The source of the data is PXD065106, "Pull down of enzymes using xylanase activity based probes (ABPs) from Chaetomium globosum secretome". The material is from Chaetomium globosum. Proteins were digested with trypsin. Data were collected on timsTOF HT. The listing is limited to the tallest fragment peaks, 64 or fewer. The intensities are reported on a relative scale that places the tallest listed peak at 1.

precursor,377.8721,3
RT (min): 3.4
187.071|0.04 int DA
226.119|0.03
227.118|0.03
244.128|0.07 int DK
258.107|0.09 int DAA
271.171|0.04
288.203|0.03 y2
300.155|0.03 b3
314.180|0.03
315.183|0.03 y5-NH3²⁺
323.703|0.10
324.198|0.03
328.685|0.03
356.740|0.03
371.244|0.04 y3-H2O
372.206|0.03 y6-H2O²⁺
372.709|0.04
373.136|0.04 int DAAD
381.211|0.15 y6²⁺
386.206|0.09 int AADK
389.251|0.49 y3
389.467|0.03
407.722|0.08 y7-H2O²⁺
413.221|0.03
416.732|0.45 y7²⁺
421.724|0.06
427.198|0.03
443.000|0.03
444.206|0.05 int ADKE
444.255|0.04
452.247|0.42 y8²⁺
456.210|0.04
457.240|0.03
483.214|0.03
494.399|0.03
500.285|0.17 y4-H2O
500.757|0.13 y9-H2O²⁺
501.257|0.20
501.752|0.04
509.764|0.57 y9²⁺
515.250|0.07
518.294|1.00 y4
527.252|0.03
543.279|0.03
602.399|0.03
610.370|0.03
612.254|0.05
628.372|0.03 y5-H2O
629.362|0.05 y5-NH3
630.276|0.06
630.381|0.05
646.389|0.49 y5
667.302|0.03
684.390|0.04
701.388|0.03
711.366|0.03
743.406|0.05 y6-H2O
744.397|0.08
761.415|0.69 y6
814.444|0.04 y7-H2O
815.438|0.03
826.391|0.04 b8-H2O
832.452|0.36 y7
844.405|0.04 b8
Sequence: LDAADKETLR (99%)
Monoisotopic mass: 1130.5932 Da; Precursor error: +1.2 ppm; Intensity explained: 79%; Bond coverage: 8 of 9; From protein: Heat shock 70 kDa protein (CHGG_08262, Q2GUU2); Measured neutral mass: 1130.594 Da; Order taken from the database: L9-R10